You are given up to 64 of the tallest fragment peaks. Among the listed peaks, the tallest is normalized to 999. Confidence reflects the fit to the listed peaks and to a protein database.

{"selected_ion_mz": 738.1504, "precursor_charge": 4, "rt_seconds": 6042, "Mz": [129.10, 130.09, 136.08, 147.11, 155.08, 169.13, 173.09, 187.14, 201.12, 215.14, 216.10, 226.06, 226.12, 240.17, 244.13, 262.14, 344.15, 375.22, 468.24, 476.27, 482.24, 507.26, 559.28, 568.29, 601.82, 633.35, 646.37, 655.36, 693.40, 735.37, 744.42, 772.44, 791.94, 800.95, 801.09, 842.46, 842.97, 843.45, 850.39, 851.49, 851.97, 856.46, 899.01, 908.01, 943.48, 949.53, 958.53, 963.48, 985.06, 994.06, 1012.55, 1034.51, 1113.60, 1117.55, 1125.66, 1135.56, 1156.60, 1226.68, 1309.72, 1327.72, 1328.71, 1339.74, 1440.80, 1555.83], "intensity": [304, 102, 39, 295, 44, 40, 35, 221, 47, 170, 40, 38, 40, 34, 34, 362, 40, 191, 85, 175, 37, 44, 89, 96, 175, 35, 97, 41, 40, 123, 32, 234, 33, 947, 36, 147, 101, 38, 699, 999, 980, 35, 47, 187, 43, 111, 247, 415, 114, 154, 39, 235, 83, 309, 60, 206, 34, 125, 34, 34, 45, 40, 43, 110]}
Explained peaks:
- 147.11: y1
- 262.14: y2
- 375.22: y3
- 476.27: y4
- 646.37: y6
- 693.40: y12++
- 772.44: y14++
- 800.95: y15++
- 908.01: y17++
- 958.53: y18++
- 994.06: y19++
- 507.26: b4
- 735.37: b6
- 850.39: b7
- 963.48: b8
- 482.24: b8++
- 1034.51: b9
- 1135.56: b10
- 568.29: b10++
- 129.10: y1-H2O
- 130.09: y1-NH3
- 244.13: y2-H2O
- 791.94: y15-H2O++
- 842.46: y16-H2O++
- 899.01: y17-H2O++
- 949.53: y18-H2O++
- 985.06: y19-H2O++
- 1117.55: b10-H2O
- 559.28: b10-H2O++
- 155.08: internal AT-H2O
- 173.09: internal AT
- 187.14: internal TL-CO
- 201.12: internal TV
- 215.14: internal TL
- 216.10: internal SQ
- 344.15: internal LDD
- 136.08: immonium Y
Top hit: KSQYLDDIATLTGGTVIREELGLTLDK
Probability: 99%
Calculated monoisotopic mass: 2948.5706 Da | Precursor error: +0.6 ppm | Share of listed intensity explained: 66% | Bond coverage: 14 of 26 | Source protein: RuBisCO large subunit-binding protein subunit beta, chloroplastic (LOC101253117, A0A3Q7ECG0) | Position in protein: 338-364 | Species: Solanum lycopersicum | Precursor neutral mass: 2948.572 Da | Stretches of unproven order: K1-Y4, L5-D6, L11-T12, G14-T15, V16-L21, G22-L23

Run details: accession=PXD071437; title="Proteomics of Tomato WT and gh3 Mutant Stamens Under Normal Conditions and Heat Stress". Source organism: Solanum lycopersicum. Sample details: strain: Micro-Tom; material: stamens from 10 mm floral buds. Cleaved with trypsin. Instrument: Q Exactive.